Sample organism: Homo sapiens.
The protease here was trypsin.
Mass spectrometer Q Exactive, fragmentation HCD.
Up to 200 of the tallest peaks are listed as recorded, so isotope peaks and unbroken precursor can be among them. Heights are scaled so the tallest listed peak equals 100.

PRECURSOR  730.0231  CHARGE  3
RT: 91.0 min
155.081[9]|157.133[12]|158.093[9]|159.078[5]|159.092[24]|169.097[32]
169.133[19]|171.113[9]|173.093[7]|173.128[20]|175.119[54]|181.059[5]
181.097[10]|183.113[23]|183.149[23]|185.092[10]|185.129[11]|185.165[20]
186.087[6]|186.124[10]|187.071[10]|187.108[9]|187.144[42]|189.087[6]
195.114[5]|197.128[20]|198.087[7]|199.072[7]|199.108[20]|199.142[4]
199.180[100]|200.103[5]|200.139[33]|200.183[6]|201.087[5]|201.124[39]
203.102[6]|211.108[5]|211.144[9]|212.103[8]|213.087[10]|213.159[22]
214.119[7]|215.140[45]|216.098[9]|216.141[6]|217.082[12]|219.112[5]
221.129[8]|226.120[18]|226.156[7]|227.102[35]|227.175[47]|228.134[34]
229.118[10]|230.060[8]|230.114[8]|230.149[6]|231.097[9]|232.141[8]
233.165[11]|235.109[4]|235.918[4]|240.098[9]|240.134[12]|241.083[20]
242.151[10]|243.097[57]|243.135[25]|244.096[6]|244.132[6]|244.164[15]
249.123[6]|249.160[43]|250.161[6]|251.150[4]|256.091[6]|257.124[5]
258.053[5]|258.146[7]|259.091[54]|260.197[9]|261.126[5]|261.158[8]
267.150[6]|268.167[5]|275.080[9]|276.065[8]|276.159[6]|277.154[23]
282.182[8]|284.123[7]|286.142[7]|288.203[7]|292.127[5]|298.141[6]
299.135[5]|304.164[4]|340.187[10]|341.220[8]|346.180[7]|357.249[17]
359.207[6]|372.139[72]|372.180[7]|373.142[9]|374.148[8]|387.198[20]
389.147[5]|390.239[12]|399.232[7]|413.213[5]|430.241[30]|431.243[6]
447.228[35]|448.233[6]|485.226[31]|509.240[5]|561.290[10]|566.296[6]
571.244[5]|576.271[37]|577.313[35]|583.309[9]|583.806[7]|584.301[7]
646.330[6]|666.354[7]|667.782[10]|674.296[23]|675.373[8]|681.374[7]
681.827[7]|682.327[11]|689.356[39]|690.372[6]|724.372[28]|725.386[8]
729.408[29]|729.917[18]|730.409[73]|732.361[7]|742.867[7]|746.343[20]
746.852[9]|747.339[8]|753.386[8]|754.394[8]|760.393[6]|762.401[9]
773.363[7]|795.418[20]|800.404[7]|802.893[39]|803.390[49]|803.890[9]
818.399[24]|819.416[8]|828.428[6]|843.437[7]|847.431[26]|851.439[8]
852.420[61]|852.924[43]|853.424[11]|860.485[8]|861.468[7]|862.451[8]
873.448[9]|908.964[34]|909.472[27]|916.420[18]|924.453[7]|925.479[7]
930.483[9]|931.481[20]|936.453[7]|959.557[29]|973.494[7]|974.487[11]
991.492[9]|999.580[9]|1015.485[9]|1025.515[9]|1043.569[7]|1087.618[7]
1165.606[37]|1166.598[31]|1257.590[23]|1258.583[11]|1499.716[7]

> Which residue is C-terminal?
R (arginine).

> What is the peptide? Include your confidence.
1) [+42.0106]-AEELVLERC[+57.0215]DLELETNGR (almost certain)

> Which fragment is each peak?
y1-NH3 = 158.09; y1 = 175.12; y2 = 232.14; b2 = 243.10; y3 = 346.18; b3 = 372.14; b3 isotope = 373.14; int. C[+57.0215]DL = 389.15; int. LER = 399.23; y4 = 447.23; y4 isotope = 448.23; b4 = 485.23; y5 = 576.27; y11^2 = 681.83; y11^2 isotope = 682.33; y6 = 689.36; y12^2 = 746.34; y13^2 = 802.89; y13^2 isotope = 803.39; y13^2 2nd isotope = 803.89; y7 = 818.40; y14^2 = 852.42; y14^2 isotope = 852.92; y14^2 2nd isotope = 853.42; y15^2 = 908.96; y15^2 isotope = 909.47; y8 = 931.48; y16^2 = 973.49; b10 = 1257.59; b10 isotope = 1258.58; b12 = 1499.72

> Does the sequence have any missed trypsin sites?
1 altogether: after R8.

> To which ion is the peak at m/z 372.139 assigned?
The identity of the m/z 372.139 peak is b3: the first 3 residues (AEE), charge 1+.

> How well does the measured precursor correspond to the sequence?
Error in ppm: -0.1 (calculated m/z 730.0232).